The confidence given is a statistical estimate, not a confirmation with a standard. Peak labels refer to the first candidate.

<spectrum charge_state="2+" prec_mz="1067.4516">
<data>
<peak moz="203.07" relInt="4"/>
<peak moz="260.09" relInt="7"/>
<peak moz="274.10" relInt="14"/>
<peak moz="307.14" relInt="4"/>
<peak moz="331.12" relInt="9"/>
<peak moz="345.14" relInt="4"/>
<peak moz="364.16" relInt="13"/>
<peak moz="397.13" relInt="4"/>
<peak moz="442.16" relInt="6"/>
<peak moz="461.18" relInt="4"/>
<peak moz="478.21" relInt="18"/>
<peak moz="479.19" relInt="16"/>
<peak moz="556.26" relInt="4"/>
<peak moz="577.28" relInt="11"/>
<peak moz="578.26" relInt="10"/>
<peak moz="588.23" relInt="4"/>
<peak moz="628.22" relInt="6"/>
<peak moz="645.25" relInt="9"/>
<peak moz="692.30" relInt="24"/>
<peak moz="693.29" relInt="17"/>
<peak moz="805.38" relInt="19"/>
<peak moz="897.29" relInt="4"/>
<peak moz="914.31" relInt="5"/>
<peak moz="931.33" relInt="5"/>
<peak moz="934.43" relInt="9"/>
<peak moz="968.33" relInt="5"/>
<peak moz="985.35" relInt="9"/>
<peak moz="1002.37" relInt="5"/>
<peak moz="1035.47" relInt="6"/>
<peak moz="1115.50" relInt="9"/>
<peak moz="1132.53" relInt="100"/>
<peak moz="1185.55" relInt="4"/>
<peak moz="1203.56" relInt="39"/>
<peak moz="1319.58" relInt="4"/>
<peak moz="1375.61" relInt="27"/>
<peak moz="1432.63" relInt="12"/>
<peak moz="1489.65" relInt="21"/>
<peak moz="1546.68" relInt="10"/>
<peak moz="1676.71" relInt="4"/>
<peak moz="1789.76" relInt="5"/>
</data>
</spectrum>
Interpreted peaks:
  307.14 y2 +C(cam)K
  364.16 y3 +G
  478.21 y4 +N
  577.28 y5 +V
  692.30 y6 +D
  805.38 y7 +I
  934.43 y8 +E
  1035.47 y9 +T
  1132.53 y10 +P
  1203.56 y11 +A
  1375.61 y13 +GD
  1489.65 y14 +N
  1789.76 y16 +NE(cam)
  203.07 b2 +SD
  274.10 b3 +A
  345.14 b4 +A
  645.25 b6 +NE(cam)
  931.33 b9 +NGD
  1002.37 b10 +A
  461.18 y4-NH3
  1115.50 y10-NH3
  1185.55 y11-H2O
  442.16 b5-NH3
  628.22 b6-NH3
  914.31 b9-NH3
  985.35 b10-NH3
  556.26 internal PTEID
Peptide candidates:
1. SDAANE(cam)NGDAPTEIDVNGC(cam)K: weak, 40%
2. SDAANENGD(cam)APTEIDVNGC(cam)K: very weak, 35%
3. another sequence or form: very weak, 25%
The doubt is over which residue is modified.
Measured neutral mass: 2132.889 Da

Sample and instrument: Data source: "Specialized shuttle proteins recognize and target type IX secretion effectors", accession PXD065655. The sample material stems from Flavobacterium johnsoniae. The sample: strain: CJ1827 (streptomycin-resistant derivative of ATCC 17061); material: cell lysate; medium: Casitone Yeast Extract (CYE); extract: anti-GFP co-immunoprecipitation after DSSO cross-linking. Proteins were digested with trypsin. The peptides were measured on Q Exactive Plus. The software merged each recognised isotope cluster into one peak at charge 1.